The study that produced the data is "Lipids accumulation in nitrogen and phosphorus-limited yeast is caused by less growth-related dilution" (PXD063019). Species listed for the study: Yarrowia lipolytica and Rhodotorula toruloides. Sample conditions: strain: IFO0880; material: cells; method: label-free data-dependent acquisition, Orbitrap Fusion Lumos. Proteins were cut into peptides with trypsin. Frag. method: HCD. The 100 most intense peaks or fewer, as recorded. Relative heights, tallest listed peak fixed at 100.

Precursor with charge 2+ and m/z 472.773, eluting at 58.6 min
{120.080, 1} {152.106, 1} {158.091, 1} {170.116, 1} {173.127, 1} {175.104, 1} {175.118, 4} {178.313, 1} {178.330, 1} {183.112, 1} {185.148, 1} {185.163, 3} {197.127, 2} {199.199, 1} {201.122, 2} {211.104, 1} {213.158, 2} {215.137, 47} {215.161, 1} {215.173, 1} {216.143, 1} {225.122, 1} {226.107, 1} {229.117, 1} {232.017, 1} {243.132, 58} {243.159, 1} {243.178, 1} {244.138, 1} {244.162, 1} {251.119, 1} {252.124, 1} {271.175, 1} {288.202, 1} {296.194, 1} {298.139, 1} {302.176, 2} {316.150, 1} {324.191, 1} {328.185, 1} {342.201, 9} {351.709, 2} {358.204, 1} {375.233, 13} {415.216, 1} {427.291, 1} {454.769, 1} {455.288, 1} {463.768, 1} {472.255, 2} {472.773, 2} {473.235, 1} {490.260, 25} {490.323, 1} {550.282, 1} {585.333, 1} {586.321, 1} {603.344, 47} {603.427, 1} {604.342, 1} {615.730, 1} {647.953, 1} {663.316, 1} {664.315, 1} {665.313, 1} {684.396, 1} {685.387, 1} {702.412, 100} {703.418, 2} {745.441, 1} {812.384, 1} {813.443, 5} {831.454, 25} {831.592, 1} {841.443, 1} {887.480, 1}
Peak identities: y1-NH3+ at 158.091 | SL-CO internal at 173.127 | y1+ at 175.118 | SL-H2O internal at 183.112 | VL-CO internal at 185.163 | SL internal at 201.122 | VL internal at 213.158 | a2+ at 215.137 | a2+ 13C at 216.143 | b2-H2O+ at 225.122 | EV internal at 229.117 | b2+ at 243.132 | b2+ 13C at 244.138 | y2-NH3+ at 271.175 | y2+ at 288.202 | LDS-H2O internal at 298.139 | y5++ at 302.176 | LDS internal at 316.150 | b3-H2O+ at 324.191 | VLD internal at 328.185 | b3+ at 342.201 | y6++ at 351.709 | y3-NH3+ at 358.204 | y3+ at 375.233 | VLDS internal at 415.216 | a4+ at 427.291 | b4+ at 455.288 | p-H2O++ at 463.768 | p++ at 472.773 | y4+ at 490.260 | y5-H2O+ at 585.333 | y5-NH3+ at 586.321 | y5+ at 603.344 | y5+ 13C at 604.342 | y6-H2O+ at 684.396 | y6-NH3+ at 685.387 | y6+ at 702.412 | y6+ 13C at 703.418 | y7-H2O+ at 813.443 | y7+ at 831.454
Candidate sequences:
1) LEVLDSLR (confidence 0.99)
Chemical formula: C41H73N11O14; Theoretical neutral mass: 943.5338 Da; Cleavages seen: 7 of 7; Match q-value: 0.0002; Precursor neutral mass: 943.531 Da; Order not shown by the fragments: none